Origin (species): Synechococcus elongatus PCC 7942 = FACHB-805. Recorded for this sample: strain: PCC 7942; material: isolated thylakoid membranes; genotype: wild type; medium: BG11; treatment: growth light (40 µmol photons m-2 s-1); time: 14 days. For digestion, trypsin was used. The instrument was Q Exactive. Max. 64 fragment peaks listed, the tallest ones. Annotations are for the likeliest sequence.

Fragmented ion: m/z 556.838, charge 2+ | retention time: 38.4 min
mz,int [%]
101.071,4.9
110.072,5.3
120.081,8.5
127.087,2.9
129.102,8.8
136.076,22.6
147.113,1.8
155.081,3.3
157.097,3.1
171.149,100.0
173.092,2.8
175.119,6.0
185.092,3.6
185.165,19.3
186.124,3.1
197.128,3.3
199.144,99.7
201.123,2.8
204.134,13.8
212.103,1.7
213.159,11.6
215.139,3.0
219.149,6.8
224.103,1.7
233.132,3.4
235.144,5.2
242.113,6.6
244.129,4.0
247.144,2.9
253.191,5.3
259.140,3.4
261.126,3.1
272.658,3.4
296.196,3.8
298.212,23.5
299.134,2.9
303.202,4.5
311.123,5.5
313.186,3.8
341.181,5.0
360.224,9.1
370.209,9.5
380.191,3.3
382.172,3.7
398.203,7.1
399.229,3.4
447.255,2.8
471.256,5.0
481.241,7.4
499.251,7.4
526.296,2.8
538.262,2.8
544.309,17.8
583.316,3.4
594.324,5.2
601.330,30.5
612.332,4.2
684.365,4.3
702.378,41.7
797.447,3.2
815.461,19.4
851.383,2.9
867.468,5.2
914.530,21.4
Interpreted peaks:
* 147.113 = y1 +K
* 204.134 = y2 +G
* 303.202 = y3 +V
* 360.224 = y4 +G
* 447.255 = y5 +S
* 544.309 = y6 +P
* 272.658 = y6^2+
* 601.330 = y7 +G
* 702.378 = y8 +T
* 815.461 = y9 +L
* 914.530 = y10 +V
* 199.144 = b2 +VV
* 298.212 = b3 +V
* 129.102 = y1-H2O
* 186.124 = y2-H2O
* 526.296 = y6-H2O
* 583.316 = y7-H2O
* 684.365 = y8-H2O
* 797.447 = y9-H2O
* 399.229 = y9-H2O^2+
* 171.149 = a2
* 127.087 = GP-CO internal
* 155.081 = GP internal
* 157.097 = GV internal
* 185.092 = PS internal
* 185.165 = VL-CO internal
* 197.128 = LT-H2O internal
* 213.159 = VL internal
* 215.139 = LT internal
* 224.103 = GPS-H2O internal
* 242.113 = GPS internal
* 244.129 = SGV internal
* 299.134 = GPSG internal
* 341.181 = PSGV internal
* 398.203 = PSGVG internal
Candidate: VVVLTGPSGVGK [near certain]
Chemical formula: C50H89N13O15
Theoretical neutral mass: 1111.6601 Da
Cleavages seen: 10 of 11
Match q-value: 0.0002
Neutral mass: 1111.661 Da